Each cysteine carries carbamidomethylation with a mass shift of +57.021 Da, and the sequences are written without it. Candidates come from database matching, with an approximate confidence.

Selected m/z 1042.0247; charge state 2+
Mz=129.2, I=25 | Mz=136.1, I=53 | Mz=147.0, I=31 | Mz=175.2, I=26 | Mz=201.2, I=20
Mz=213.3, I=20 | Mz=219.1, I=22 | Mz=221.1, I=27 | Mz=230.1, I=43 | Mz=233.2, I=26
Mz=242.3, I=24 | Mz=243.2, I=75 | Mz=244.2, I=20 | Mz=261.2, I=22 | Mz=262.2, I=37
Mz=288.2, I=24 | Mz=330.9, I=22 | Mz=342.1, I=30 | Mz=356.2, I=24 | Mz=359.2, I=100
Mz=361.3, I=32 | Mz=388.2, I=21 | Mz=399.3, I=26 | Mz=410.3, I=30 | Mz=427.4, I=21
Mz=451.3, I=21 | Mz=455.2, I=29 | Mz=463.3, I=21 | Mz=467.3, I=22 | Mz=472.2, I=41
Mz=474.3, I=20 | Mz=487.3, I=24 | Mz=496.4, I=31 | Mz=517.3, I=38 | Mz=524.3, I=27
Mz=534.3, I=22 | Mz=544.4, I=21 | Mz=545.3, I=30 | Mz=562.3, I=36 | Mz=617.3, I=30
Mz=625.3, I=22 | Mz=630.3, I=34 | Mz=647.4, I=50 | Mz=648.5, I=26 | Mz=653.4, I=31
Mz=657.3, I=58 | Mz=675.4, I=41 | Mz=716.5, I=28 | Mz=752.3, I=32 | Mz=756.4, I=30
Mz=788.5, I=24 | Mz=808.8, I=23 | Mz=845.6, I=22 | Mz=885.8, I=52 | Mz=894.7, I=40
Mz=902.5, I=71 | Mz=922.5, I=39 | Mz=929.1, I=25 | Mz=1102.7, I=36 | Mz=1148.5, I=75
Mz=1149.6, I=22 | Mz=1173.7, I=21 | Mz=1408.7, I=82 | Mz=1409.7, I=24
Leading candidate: YGVGGQLPYPEGLVEYVDK
P(correct): 0.99
Formula: C97H143N21O30
Theoretical neutral mass: 2082.0310 Da
Intensity explained: 40%
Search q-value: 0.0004
From protein: Uncharacterized protein (SPN3US_0026, G5DEB9)
Position in protein: 173-191
Organism: Salmonella phage
Observed mass: 2082.035 Da
Order not shown by the fragments: Y1-G2, V3-Q6, P8-Y9, P10-E11, G12-L13
Interpreted peaks:
m/z 147.0: y1
m/z 262.2: y2
m/z 361.3: y3
m/z 524.3: y4
m/z 653.4: y5
m/z 752.3: y6
m/z 922.5: y8
m/z 1148.5: y10
m/z 1408.7: y12
m/z 221.1: b2
m/z 562.3: b6
m/z 675.4: b7
m/z 129.2: y1-H2O
m/z 359.2: b4-H2O
m/z 544.4: b6-H2O
m/z 545.3: b6-NH3
m/z 657.3: b7-H2O
m/z 534.3: a6
m/z 647.4: a7 or y11-H2O++
m/z 1149.6: y10 isotope
m/z 1409.7: y12 isotope

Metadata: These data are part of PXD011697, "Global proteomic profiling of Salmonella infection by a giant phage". organism=Salmonella phage SPN3US. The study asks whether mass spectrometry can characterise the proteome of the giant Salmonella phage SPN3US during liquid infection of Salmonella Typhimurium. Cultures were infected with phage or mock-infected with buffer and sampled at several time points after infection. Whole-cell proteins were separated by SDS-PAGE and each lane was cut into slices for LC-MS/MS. Sample conditions: material: cells; medium: M9CA medium with glucose. Protein cleavage by trypsin. The spectra were recorded on Orbitrap Fusion Lumos. Fragments were measured at unit resolution, so match them within 0.5 m/z.